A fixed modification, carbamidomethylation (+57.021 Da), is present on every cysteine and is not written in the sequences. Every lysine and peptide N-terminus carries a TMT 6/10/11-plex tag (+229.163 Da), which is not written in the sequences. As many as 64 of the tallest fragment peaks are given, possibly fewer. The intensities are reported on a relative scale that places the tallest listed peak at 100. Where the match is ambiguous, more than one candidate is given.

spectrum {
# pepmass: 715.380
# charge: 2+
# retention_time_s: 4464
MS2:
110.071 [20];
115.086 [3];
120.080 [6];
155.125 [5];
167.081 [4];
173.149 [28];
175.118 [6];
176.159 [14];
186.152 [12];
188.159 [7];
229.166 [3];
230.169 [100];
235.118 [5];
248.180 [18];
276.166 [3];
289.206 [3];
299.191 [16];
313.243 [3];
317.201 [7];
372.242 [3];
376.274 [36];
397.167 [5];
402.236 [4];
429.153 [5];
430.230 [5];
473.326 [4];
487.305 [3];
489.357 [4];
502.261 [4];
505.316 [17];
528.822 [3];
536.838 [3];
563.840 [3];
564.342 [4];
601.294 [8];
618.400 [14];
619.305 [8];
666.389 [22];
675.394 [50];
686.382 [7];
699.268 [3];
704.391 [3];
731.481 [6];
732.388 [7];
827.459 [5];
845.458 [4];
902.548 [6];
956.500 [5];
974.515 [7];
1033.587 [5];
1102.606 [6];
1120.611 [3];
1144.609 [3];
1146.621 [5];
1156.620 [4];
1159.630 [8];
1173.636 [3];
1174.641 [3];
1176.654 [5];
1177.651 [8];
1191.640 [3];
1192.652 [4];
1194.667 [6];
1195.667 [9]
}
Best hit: S(+79.97)MGNLLEK
Confidence in the match: 0.99
PTMs: phosphorylation on S1
Cleavages seen: 6 of 7
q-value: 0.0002
Species: Homo sapiens
Neutral mass: 1428.745 Da
Residues whose order the peaks leave open: G3-N4
Labelled peaks: whole tag 230.169, y1 376.274, b1 397.167, b2-H3PO4 430.230, y2-H2O 487.305, y2 505.316, b4-H3PO4 601.294, y3 618.400, precursor-H3PO4++ 666.389, b4 699.268, y4 731.481, b6-H3PO4 827.459, y6 902.548, b7-H3PO4 956.500, y7 1033.587

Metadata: Derived from Homo sapiens. The digesting enzyme was trypsin. Instrument = Q Exactive.